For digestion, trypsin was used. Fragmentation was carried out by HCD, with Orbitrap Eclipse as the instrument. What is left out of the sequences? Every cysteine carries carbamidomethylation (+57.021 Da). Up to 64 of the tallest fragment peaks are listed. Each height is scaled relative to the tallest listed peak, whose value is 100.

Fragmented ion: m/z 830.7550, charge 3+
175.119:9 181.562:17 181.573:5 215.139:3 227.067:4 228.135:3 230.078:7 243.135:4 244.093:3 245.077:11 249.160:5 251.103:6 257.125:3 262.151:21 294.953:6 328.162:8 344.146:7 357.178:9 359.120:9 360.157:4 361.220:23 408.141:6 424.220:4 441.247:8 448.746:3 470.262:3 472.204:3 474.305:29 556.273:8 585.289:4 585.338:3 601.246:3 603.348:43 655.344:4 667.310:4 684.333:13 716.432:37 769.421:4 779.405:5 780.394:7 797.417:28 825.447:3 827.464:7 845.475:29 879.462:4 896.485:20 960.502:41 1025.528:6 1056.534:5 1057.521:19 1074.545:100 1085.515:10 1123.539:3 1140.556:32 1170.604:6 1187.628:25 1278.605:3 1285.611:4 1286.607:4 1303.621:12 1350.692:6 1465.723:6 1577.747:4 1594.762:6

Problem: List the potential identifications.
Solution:
1. AAGQLDQLVEDYINDELEIVSR (99%)

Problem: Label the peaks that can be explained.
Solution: 175.119: y1, 262.151: y2, 361.220: y3, 474.305: y4, 603.348: y5, 716.432: y6, 845.475: y7, 960.502: y8, 1074.545: y9, 1187.628: y10, 1350.692: y11, 1465.723: y12, 1594.762: y13, 328.162: b4, 441.247: b5, 556.273: b6, 684.333: b7, 797.417: b8, 896.485: b9, 1025.528: b10, 1140.556: b11, 1303.621: b12, 585.338: y5-H2O, 827.464: y7-H2O, 1056.534: y9-H2O, 1057.521: y9-NH3, 1170.604: y10-NH3, 1577.747: y13-NH3, 424.220: b5-NH3, 667.310: b7-NH3, 779.405: b8-H2O, 780.394: b8-NH3, 879.462: b9-NH3, 1123.539: b11-NH3, 1285.611: b12-H2O, 769.421: a8, 215.139: int EL-CO, 227.067: int ED-H2O, 228.135: int IN, 230.078: int ND, 243.135: int EL, 244.093: int DQ, 245.077: int ED, 257.125: int AGQ, 344.146: int VED, 357.178: int QLD, 359.120: int NDE, 408.141: int EDY, 470.262: int LDQL, 472.204: int INDE, 1286.607: b12-H2O+i

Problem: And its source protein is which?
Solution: L-2-aminoadipate reductase (LYS2, P07702), residues 350 to 371.

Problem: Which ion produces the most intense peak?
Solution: mz=1074.545; ion=y9; description=the last 9 residues (NDELEIVSR), charge 1+

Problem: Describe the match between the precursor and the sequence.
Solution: The m/z calculates to 830.7501, so the error is +5.9 ppm.

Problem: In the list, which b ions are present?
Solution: b4, b5, b6, b7, b8, b9, b10, b11 and b12.